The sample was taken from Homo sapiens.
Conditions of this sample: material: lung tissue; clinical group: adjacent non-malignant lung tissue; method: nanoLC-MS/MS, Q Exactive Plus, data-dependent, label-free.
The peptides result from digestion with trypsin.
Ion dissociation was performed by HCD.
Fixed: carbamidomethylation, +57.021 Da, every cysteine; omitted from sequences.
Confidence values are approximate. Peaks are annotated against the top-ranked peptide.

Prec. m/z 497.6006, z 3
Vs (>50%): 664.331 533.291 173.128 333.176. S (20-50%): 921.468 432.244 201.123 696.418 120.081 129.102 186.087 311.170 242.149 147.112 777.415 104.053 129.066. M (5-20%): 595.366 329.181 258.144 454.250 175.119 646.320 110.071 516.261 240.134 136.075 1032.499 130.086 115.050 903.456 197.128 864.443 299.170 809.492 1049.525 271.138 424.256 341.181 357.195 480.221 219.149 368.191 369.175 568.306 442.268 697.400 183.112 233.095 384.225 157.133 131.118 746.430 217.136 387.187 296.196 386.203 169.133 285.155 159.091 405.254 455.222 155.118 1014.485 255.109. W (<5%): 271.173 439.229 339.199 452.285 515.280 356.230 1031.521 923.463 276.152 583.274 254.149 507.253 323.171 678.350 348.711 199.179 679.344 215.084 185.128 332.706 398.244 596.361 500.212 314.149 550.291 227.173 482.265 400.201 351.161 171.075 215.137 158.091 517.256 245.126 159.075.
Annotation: 147.112 y1 | 276.152 y2 | 333.176 y3 | 432.244 y4 | 533.291 y5 | 664.331 y6 | 777.415 y7 | 864.443 y8 | 921.468 y9 | 1049.525 y10 | 129.066 b2 | 242.149 b3 | 329.181 b4 | 442.268 b5 | 129.102 y1-H2O | 130.086 y1-NH3 | 258.144 y2-H2O | 515.280 y5-H2O | 516.261 y5-NH3 | 646.320 y6-H2O | 903.456 y9-H2O | 1031.521 y10-H2O | 1032.499 y10-NH3 | 311.170 b4-H2O | 424.256 b5-H2O | 157.133 int. AL-CO | 158.091 int. QG-CO | 173.128 int. LS-CO | 183.112 int. LS-H2O | 185.128 int. AL | 186.087 int. QG | 201.123 int. LS | 215.084 int. MT-H2O | 233.095 int. MT | 299.170 int. LQG | 386.203 int. SLQG | 387.187 int. TVGE | 104.053 immonium M
Matches:
#1 GALSLQGSIMTVGEK: 0.99
Mods: none; Elemental formula: C63H111N17O22S; Error: -0.7 ppm; Order not fixed by the main ion series: G1-A2